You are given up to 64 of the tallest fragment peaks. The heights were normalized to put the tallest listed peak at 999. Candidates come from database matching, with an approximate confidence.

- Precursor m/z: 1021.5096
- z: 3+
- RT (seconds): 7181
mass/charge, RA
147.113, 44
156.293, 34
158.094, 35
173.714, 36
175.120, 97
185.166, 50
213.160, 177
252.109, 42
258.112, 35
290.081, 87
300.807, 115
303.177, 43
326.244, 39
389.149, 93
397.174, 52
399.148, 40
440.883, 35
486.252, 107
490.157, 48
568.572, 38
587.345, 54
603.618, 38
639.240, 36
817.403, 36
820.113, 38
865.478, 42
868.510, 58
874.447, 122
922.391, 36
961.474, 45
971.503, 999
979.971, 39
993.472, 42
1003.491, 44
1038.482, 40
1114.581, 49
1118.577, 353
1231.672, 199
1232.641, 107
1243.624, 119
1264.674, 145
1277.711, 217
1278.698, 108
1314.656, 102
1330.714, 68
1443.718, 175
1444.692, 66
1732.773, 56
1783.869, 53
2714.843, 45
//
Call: VLIEAM(+15.99)VDRAEAEC(+57.02)EVLFPGYTHLQR (99%)
Modified residues: oxidation on M6 and carbamidomethylation on C14; Molecular formula: C134H212N36O42S2; Calculated mass: 3061.5001 Da; Mass error: +2.2 ppm; Explained intensity: 65%; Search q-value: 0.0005; Protein's organism: Rattus norvegicus; Measured neutral mass: 3061.507 Da; Order not fixed by the main ion series: V1-L2, E4-A10, C14-E15, G20-L24
Explained peaks: 158.094 is y1-NH3, 175.120 is y1, 185.166 is a2, 213.160 is b2, 290.081 is int(EC(+57.02)), 303.177 is y2, 326.244 is b3, 389.149 is int(C(+57.02)EV), 486.252 is y8²⁺, 490.157 is int(EAEC(+57.02)), 874.447 is y7, 971.503 is y8, 1114.581 is b10, 1118.577 is y9, 1231.672 is y10, 1243.624 is b11, 1314.656 is b12, 1330.714 is y11, 1443.718 is b13, 1444.692 is b25²⁺, 1732.773 is b15

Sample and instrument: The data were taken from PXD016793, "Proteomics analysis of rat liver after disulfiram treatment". This sample is of Rattus norvegicus origin. Experimental condition: strain: Sprague-Dawley; material: liver; treatment: disulfiram; dose: 100 mg/kg body weight; medium: standard diet; time: 12 weeks. The digestion used trypsin. For these measurements the instrument was Q Exactive and fragmentation was done by HCD.